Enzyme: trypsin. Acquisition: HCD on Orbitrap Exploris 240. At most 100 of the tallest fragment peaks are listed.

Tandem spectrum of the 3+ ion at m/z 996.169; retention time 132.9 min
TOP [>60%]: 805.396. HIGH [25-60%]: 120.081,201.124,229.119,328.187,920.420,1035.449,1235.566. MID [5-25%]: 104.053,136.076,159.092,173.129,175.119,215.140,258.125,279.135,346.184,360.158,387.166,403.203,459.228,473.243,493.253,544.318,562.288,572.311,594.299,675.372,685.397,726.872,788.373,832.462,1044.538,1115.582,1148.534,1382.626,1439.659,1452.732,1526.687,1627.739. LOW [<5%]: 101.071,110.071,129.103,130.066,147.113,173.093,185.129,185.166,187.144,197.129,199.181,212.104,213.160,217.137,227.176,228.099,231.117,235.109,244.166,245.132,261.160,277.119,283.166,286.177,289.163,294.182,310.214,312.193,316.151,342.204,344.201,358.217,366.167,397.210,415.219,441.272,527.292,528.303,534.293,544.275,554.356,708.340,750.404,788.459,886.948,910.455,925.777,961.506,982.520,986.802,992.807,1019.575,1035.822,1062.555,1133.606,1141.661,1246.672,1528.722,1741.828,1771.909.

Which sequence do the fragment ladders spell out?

A neutral mass of 2985.485 Da follows from the precursor at m/z 996.169 with charge 3+.

The y ladder begins at 19.018 (water plus a proton) and is read from the C-terminus:
y1 175.119: +156.101 = R
y2 289.163: +114.044 = N
y3 346.184: +57.021 = G
y4 493.253: +147.069 = F
y5 594.299: +101.046 = T
y6 708.340: +114.041 = N
y7 805.396: +97.056 = P
y8 920.420: +115.024 = D
y9 1035.449: +115.029 = D
y10 1148.534: +113.085 = L/I
y11 1235.566: +87.032 = S
y12 1382.626: +147.060 = F
y13 1439.659: +57.033 = G
y14 1526.687: +87.028 = S
y15 1627.739: +101.052 = T
Last y -> MH+ (whole peptide): 1358.75 = a stretch that the mass alone does not identify

For the b series, read from the N-terminus and start from a proton (1.007):
b2 229.119: +228.112 = a gap, perhaps D + L/I, or E + V, or M + P
b3 328.187: +99.068 = V
b4 459.228: +131.041 = M
b5 572.311: +113.083 = L/I
b6 685.397: +113.086 = L/I
b7 832.462: +147.065 = F
b8 961.506: +129.044 = E
b9 1062.555: +101.049 = T
b11 1246.672: +184.117 = a gap, perhaps A + L/I

From b 1246.672, y 1627.739 and the neutral mass: 113.09 = L/I

These steps get as far as [gap 228.112]VMLLFET[gap 184.117]LTSGFSLDDPNTFGNR, leaving the gaps open. Read L as L or I.

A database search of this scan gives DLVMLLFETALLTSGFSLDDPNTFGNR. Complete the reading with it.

The gap of 228.112 is DL, calculated 228.111.
The gap of 184.117 is AL, calculated 184.121.
Total: 2985.479 Da calculated, 2985.485 Da from the precursor.

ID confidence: 99%
Marked peaks: y1 at 175.119, y2 at 289.163, y3 at 346.184, y4 at 493.253, y5 at 594.299, y6 at 708.340, y7 at 805.396, y7++ at 403.203, y8 at 920.420, y9 at 1035.449, y10 at 1148.534, y11 at 1235.566, y12 at 1382.626, y13 at 1439.659, y14 at 1526.687, y15 at 1627.739, b2 at 229.119, b3 at 328.187, b4 at 459.228, b5 at 572.311, b6 at 685.397, b7 at 832.462, b8 at 961.506, b9 at 1062.555, b11 at 1246.672, y7-NH3 at 788.373, b9-H2O at 1044.538, b10-H2O at 1115.582, a2 at 201.124, a5 at 544.318, internal-TA at 173.093, internal-AL at 185.129, internal-LV-CO at 185.166, internal-LT-CO at 187.144, internal-LT-H2O at 197.129, internal-LL-CO at 199.181, internal-PN at 212.104, internal-LV at 213.160, internal-LT at 215.140, internal-ML-CO at 217.137, internal-LL at 227.176, internal-VM at 231.117, internal-FS at 235.109, internal-ML at 245.132, internal-LF at 261.160, internal-FE at 277.119, internal-TAL at 286.177, internal-SLD at 316.151, internal-LVM at 344.201, internal-MLL at 358.217, internal-ETAL at 415.219, Imm-M at 104.053, Imm-F at 120.081